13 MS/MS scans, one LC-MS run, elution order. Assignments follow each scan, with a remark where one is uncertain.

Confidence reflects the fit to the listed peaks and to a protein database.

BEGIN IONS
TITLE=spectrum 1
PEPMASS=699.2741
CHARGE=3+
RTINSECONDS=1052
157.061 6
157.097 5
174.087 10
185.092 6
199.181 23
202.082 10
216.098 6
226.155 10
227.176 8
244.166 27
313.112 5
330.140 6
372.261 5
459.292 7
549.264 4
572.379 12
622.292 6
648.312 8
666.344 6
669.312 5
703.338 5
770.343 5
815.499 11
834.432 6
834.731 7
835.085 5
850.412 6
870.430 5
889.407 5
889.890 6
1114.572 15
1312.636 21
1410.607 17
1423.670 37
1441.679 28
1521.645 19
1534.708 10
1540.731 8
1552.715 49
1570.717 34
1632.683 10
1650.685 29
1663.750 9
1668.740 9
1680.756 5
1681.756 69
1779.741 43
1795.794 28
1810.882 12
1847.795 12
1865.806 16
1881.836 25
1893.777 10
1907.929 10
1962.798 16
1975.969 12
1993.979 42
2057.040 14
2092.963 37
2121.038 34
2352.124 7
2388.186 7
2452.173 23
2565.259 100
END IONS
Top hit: NSQEES[Phospho]EDS[Phospho]DDKLSKPK, 90%
Elemental formula: C77H128N22O42P2 | Monoisotopic mass: 2094.8032 Da | Stretches of unproven order: N1-S2, E4-D8, S9-D10, D11-K12, P16-K17
Explained peaks:
a2	174.087
b2	202.082
y2-H2O	226.155
y2	244.166
b3-NH3	313.112
b3	330.140
y3	372.261
y4	459.292
y9++	549.264
y5	572.379
y7	815.499
y10-H3PO4	1114.572
y12-H3PO4	1410.607

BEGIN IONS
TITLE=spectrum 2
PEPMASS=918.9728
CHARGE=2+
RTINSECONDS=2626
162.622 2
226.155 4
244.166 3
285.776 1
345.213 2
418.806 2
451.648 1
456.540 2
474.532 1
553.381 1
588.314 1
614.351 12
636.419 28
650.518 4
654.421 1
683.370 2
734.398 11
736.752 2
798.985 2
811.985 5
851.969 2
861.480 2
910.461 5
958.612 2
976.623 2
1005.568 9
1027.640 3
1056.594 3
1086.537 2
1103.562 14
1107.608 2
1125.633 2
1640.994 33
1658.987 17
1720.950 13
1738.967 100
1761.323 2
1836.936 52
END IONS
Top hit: VAIIRT[Phospho]PPKS[Phospho]PATTPK, 85%; else anything else, 15%
Elemental formula: C76H135N21O27P2 | Monoisotopic mass: 1835.9312 Da | Stretches of unproven order: V1-R5, P7-K9, P11-T13, P15-K16
Explained peaks:
y2-H2O	226.155
y2	244.166
y3	345.213
b5	553.381
y6	614.351
b6-H3PO4	636.419
y7-H3PO4	683.370
b6	734.398
precursor-NH3++	910.461
b9-H3PO4	958.612
y10-H3PO4	1005.568
b9	1056.594
y10-NH3	1086.537
y10	1103.562
b10-H3PO4	1125.633
precursor	1836.936

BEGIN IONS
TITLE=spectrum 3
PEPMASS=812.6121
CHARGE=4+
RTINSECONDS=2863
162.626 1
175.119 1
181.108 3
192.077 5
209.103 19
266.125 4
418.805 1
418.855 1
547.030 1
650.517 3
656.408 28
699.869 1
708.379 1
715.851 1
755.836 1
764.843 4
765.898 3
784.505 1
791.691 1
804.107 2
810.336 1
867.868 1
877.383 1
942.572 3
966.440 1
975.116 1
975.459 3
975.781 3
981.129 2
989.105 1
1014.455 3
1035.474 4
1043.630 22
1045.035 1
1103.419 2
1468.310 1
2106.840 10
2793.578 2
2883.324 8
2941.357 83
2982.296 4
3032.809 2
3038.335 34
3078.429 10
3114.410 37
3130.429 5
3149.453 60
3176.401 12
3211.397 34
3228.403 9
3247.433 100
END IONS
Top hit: AHGPEQQELRDC[Carbamidomethyl]ES[Phospho]DQEDTGTKPASLLR, 90%
Elemental formula: C128H208N41O54PS | Monoisotopic mass: 3246.4249 Da | Stretches of unproven order: P4-E8, L9-S14, Q16-D18, G20-T21, P23-L27
Explained peaks:
y1	175.119
a2	181.108
b2	209.103
b3	266.125
y6	656.408
y13-NH3++	699.869
y13++	708.379
y14++	765.898
y7	784.505
b15-H3PO4++	867.868
b8	877.383
y9	942.572
y10	1043.630
b18-H3PO4	2106.840
y26-H3PO4	2941.357
y25	2982.296
y27-H3PO4	3078.429
y27	3176.401
precursor	3247.433

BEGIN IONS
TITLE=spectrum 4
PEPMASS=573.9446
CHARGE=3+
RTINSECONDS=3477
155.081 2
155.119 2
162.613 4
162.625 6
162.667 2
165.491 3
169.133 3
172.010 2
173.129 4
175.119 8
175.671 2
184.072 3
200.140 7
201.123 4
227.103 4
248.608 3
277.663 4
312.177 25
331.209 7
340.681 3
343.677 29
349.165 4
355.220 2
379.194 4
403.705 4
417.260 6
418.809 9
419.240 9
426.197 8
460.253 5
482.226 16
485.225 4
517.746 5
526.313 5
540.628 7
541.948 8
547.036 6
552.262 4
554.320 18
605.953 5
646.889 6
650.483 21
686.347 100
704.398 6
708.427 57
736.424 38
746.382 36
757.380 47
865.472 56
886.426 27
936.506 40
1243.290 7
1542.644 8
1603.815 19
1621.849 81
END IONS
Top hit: RLFHS[Phospho]LEAPEEGVR, 99%
Elemental formula: C72H115N22O25P | Monoisotopic mass: 1718.8141 Da | Stretches of unproven order: R1-F3, S5-L6, P9-E10, G12-V13
Explained peaks:
y1	175.119
internal PE	227.103
b4++	277.663
b5-H3PO4++	312.177
y3	331.209
y6++	343.677
y7++	379.194
b3	417.260
y4	460.253
b7++	482.226
b8++	517.746
b4	554.320
y6	686.347
b6-H3PO4	736.424
y7	757.380
b7-H3PO4	865.472
y8	886.426
b8-H3PO4	936.506

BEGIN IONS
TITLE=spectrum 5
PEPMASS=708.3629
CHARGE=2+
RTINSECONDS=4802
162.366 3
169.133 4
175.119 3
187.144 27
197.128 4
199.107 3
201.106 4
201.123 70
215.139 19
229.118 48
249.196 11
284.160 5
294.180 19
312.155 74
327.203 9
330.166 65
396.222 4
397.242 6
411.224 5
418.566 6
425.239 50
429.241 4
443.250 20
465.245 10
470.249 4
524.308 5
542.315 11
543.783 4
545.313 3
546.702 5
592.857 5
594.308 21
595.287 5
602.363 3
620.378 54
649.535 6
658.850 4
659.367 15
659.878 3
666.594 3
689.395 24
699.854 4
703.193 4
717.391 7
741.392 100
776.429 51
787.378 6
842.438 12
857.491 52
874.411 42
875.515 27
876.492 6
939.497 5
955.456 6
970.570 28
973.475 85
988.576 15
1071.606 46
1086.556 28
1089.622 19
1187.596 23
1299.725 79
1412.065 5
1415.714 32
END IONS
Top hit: DLTIVSS[Phospho]PTKFK, 99%
Elemental formula: C61H103N14O22P | Monoisotopic mass: 1414.7109 Da | Stretches of unproven order: D1-L2, P8-K10, F11-K12
Explained peaks:
internal LT-CO	187.144
internal LT-H2O	197.128
internal PT	199.107
a2	201.123
internal LT	215.139
b2	229.118
y2	294.180
b3-H2O	312.155
internal PTK	327.203
b3	330.166
b4-H2O	425.239
b4	443.250
b5-H2O	524.308
b5	542.315
y9++	543.783
y10-H3PO4++	545.313
y10++	594.308
y5-H2O	602.363
y5	620.378
precursor-H3PO4++	659.367
y6-H3PO4	689.395
precursor-NH3++	699.854
y7-H3PO4	776.429
y6	787.378
y7	874.411
y8-H2O	955.456
y8	973.475
y9-H3PO4	988.576
y9	1086.556
y10-H3PO4	1089.622
y10	1187.596
precursor	1415.714

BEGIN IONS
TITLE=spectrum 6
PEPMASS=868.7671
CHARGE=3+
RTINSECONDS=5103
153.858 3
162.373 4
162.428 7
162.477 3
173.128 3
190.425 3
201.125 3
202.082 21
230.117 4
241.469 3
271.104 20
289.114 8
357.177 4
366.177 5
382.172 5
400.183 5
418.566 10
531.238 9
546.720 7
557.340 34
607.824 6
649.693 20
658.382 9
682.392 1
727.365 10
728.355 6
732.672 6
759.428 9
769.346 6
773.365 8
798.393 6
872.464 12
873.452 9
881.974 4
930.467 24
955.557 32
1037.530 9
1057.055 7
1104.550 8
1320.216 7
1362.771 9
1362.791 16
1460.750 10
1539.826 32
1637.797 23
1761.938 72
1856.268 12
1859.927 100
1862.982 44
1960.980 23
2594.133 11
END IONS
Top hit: SNSLELTPSNTPQLS[Phospho]PVTTPANKK, 90%
Elemental formula: C108H183N30O42P | Monoisotopic mass: 2603.2844 Da | Stretches of unproven order: S1-N2, L4-E5, P8-T11, P12-S15, P16-V17, P20-K24
Explained peaks:
internal SL-CO	173.128
internal SL	201.125
b2	202.082
b3-H2O	271.104
b3	289.114
internal TPSN	400.183
b5	531.238
y5	557.340
y6	658.382
b7-H2O	727.365
y7	759.428
y17++	930.467
y9	955.557
y19++	1037.530
y10-H2O	1104.550
y13-H3PO4	1362.771
y13	1460.750
y17-H3PO4	1761.938
y17	1859.927
y18-H3PO4	1862.982
y18	1960.980

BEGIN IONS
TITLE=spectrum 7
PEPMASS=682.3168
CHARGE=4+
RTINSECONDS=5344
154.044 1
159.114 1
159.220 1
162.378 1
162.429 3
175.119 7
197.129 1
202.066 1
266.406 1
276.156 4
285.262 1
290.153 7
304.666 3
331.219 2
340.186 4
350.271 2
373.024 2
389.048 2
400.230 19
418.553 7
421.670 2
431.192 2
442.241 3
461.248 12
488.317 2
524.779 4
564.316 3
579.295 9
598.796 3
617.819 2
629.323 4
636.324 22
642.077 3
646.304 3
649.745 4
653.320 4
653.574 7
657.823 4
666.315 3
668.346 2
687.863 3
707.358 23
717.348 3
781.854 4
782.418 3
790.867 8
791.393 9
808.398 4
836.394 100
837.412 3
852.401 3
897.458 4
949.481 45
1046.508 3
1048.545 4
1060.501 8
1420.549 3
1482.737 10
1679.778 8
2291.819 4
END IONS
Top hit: ARVDHGAEIVM[Oxidation]EALRLS[Phospho]GGTS[Phospho]PQR, 60%; else ARVDHGAEIVM[Oxidation]EALRLSGGT[Phospho]S[Phospho]PQR, 25%; else ARVDHGAEIVM[Oxidation]EALRLS[Phospho]GGT[Phospho]SPQR, 5%
Explained peaks, taking the likeliest candidate:
y1	175.119
b5++	290.153
y3	400.230
b4	442.241
b10++	524.779
b5	579.295
b6	636.324
precursor-H3PO4++++	657.823
precursor-CH4SO++++	666.315
b7	707.358
y13-H3PO4++	717.348
y14-H3PO4++	790.867
b8	836.394
b9	949.481
b10	1048.545
y15-H3PO4	1679.778

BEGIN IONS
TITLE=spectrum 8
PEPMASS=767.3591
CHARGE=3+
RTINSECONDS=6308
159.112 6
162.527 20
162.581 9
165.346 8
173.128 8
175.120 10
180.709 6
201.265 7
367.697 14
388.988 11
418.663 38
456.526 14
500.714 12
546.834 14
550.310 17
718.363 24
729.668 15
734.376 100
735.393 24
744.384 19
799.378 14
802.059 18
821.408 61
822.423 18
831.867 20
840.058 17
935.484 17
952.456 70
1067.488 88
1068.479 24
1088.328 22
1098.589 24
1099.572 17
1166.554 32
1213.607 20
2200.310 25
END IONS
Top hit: QGLKS[Phospho]PQESVVDMSPVESFR, 75%; else QGLKSPQES[Phospho]VVDMSPVESFR, 15%
Explained peaks, taking the likeliest candidate:
y1	175.120
y6++	367.697
y6	734.376
y7	821.408
y8	952.456
y9	1067.488
y10	1166.554

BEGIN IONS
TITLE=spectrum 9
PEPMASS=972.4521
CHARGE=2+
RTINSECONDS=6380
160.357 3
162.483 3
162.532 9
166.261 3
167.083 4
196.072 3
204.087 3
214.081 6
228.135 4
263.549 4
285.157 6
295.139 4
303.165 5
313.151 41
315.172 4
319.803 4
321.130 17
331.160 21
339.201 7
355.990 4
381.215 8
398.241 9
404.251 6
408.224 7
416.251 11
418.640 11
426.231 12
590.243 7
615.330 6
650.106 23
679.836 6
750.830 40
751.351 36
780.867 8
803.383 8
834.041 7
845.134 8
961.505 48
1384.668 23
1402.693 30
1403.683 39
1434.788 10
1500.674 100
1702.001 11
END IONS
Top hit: GSSVLPSSTS[Phospho]PISMESAVK, 60%; else GSSVLPSS[Phospho]TSPISMESAVK, 15%; else GSSVLPSST[Phospho]SPISMESAVK, 10%; else GSSVLPS[Phospho]STSPISMESAVK, 5%
Explained peaks, taking the likeliest candidate:
b3-H2O	214.081
a4	303.165
b4-H2O	313.151
b4	331.160
y4	404.251
b5-H2O	426.231
y14++	750.830
y7	751.351
y9	961.505
y14-H3PO4	1402.693
y14	1500.674

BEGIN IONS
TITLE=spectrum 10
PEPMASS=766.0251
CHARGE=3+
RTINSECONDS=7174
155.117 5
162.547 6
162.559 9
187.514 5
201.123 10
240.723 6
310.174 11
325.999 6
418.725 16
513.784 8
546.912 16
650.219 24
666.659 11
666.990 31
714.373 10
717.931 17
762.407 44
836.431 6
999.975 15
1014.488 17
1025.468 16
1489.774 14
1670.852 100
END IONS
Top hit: ISS[Phospho]GSNPFLDIAHDPNAAVYK, 50%; else ISSGS[Phospho]NPFLDIAHDPNAAVYK, 30%; else IS[Phospho]SGSNPFLDIAHDPNAAVYK, 10%
Explained peaks, taking the likeliest candidate:
b2	201.123
y2	310.174
y7	762.407
y9	1014.488
y15	1670.852

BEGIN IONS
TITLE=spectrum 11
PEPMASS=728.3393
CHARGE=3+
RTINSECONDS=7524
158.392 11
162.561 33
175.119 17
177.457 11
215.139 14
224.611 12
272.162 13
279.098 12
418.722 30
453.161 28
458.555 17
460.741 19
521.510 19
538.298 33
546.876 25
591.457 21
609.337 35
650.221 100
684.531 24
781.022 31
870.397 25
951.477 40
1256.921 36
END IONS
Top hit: SSYDVFQLEYNNNAYSLR, 90%
Elemental formula: C97H139N25O33 | Monoisotopic mass: 2181.9967 Da | Stretches of unproven order: S1-D4, V5-N13, Y15-L17
Explained peaks:
y1	175.119
b4	453.161
y4	538.298
y5	609.337

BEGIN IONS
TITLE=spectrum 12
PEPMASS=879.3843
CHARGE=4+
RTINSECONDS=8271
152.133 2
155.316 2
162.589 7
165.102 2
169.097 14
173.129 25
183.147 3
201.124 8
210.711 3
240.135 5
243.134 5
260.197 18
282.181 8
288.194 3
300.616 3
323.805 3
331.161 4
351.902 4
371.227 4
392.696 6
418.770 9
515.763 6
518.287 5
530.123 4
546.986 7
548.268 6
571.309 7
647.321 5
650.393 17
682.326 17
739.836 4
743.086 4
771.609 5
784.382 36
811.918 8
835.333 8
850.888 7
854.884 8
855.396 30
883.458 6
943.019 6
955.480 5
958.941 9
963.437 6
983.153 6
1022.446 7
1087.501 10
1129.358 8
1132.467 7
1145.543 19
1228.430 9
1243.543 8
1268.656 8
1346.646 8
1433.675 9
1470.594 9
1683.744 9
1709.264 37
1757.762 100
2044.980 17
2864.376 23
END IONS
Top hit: KSDS[Phospho]EEEEDVIEKAELEEAEDFVHEEELK, 90%; else KS[Phospho]DSEEEEDVIEKAELEEAEDFVHEEELK, 5%
Elemental formula: C145H225N34O65P | Monoisotopic mass: 3513.5084 Da | Stretches of unproven order: K1-D3, S4-E5, E6-D9, E15-E20, L28-K29
Explained peaks, taking the likeliest candidate:
y2	260.197
b3	331.161
y3-H2O	371.227
y6++	392.696
y8++	515.763
y4	518.287
y5	647.321
y17+++	682.326
y6	784.382
b14++	835.333
b15-H3PO4++	850.888
precursor-H3PO4++++	854.884
y7	883.458
y16++	958.941
y24+++	963.437
y18++	1087.501
b9	1129.358
y9	1145.543
b10	1228.430
b11-H3PO4	1243.543
precursor++	1757.762
y17	2044.980

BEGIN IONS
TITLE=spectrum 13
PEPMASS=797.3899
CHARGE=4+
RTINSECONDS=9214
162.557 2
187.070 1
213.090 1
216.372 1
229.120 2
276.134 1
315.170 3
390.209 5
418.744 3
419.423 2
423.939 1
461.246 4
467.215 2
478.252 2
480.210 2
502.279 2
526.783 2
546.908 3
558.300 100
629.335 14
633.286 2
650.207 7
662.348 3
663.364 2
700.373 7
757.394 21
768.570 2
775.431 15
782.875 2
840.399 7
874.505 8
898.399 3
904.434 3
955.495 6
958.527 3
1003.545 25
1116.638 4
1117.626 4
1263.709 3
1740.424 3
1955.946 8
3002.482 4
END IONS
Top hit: ASKFDLLVELFQDEEKATS[Phospho]PTGAAPATGGR, 80%; else ASKFDLLVELFQDEEKAT[Phospho]SPTGAAPATGGR, 10%
Explained peaks, taking the likeliest candidate:
internal DL	229.120
internal FQ	276.134
y7++	315.170
y4	390.209
y5	461.246
y11++	478.252
b9++	502.279
y6	558.300
y7	629.335
b6	662.348
y8	700.373
y9	757.394
b7	775.431
b8	874.505
y18++	898.399
y11	955.495
b9	1003.545
b10	1116.638
b11	1263.709

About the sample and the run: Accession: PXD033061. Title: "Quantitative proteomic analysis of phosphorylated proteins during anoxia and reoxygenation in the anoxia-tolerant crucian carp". The sample originates from Carassius carassius. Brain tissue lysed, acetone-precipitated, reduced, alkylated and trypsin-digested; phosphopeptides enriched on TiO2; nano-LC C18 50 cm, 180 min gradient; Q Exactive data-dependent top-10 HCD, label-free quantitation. The protease here was trypsin. Tandem mass spectra were obtained on Q Exactive.